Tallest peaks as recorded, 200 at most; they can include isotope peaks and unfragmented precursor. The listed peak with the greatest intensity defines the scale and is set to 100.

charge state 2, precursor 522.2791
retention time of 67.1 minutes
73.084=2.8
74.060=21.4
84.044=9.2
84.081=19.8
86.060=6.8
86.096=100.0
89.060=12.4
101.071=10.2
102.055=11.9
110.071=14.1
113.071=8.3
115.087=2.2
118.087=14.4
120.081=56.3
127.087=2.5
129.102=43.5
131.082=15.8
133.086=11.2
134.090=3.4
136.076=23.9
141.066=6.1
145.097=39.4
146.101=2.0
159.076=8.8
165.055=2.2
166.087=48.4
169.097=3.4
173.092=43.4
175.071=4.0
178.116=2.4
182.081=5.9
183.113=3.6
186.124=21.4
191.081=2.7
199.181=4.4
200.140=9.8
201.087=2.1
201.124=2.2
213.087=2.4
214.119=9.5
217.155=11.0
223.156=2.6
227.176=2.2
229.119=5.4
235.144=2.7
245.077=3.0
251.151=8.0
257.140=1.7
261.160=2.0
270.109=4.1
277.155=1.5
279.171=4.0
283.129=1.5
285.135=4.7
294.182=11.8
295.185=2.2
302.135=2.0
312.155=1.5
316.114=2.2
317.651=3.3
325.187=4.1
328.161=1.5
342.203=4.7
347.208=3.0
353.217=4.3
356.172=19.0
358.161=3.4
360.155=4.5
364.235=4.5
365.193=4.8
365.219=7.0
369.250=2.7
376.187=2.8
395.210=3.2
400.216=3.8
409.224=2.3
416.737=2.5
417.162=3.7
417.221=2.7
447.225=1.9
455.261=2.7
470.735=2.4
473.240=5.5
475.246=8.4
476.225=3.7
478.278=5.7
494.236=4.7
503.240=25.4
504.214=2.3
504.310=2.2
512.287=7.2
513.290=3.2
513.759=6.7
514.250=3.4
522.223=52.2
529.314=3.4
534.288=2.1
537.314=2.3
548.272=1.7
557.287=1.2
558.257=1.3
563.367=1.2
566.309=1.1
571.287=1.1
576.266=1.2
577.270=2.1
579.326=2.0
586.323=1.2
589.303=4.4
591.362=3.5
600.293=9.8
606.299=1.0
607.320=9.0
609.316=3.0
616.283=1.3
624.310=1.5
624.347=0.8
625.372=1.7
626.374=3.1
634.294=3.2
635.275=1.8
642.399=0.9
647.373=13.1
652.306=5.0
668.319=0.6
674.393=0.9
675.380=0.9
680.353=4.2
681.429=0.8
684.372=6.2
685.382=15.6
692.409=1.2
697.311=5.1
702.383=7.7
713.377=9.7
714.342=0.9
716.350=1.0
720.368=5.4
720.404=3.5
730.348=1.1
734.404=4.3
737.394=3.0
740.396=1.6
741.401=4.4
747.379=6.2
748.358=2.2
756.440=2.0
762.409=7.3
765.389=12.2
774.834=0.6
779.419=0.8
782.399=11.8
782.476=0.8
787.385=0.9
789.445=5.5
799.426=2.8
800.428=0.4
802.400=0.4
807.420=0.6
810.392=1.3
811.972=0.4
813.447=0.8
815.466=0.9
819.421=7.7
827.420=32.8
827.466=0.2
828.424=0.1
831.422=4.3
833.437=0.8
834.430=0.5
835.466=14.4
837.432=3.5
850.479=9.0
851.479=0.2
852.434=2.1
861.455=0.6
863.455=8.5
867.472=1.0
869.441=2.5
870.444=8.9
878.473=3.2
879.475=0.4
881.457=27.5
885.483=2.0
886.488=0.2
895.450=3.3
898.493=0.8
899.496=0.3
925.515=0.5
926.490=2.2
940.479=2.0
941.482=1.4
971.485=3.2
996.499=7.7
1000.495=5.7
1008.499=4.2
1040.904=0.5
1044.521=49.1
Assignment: GTENLHLIF, 98%
Formula: C48H74N12O14
Calculated mass: 1042.5447 Da
Precursor error: -1.1 ppm
Intensity explained: 28%
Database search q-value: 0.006
Protein's organism: Homo sapiens
Observed mass: 1042.544 Da
Stretches of unproven order: G1-T2
Peak identities: y1 (166.087); y2 (279.171); y4 (529.314); y5 (642.399); y6 (756.440); y7 (885.483); b2 (159.076); b6 (652.306); b7 (765.389); b8 (878.473); y2-H2O (261.160); y7-H2O (867.472); b2-H2O (141.066); b3-H2O (270.109); b6-H2O (634.294); b6-NH3 (635.275); b6-H2O(2+) (317.651); b7-H2O (747.379); b7-NH3 (748.358); b8-NH3 (861.455); a2 (131.082); a6 (624.310); a7 (737.394); a8 (850.479); int(LHL) (364.235); int(NLH) (365.193); int(NLHL) (478.278); int(ENLH) (494.236); T immonium (74.060); E-H2O immonium (84.044); L/I immonium (86.096); E immonium (102.055); H immonium (110.071); F immonium (120.081); a8+i (851.479); b8+i (879.475); y7+i (886.488)
Probable co-eluting peptide: TAEDIFAKF (2+), giving b2 (173.092); y2 (294.182); b3 (302.135); y3 (365.219); b4 (417.162); y4 (512.287); y5 (625.372); y6 (740.396); y7 (869.441); y8 (940.479)

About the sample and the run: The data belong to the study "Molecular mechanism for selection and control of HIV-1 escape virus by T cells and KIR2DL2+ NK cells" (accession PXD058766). The study's record names Homo sapiens and Human immunodeficiency virus 1. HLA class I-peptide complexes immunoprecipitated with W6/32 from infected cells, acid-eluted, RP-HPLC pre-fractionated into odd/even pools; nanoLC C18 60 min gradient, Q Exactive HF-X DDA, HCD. The sample: strain: CD4.221-C*12:02; material: B lymphoblastoid cells; treatment: HIV-1 NL4-3 PolV472A infection; genotype: virus Pol V472A mutant; time: 3 days post infection; extract: HLA class I peptides (W6/32 immunoprecipitation); fraction: even fraction pool. No protease step here; the peptides were measured undigested.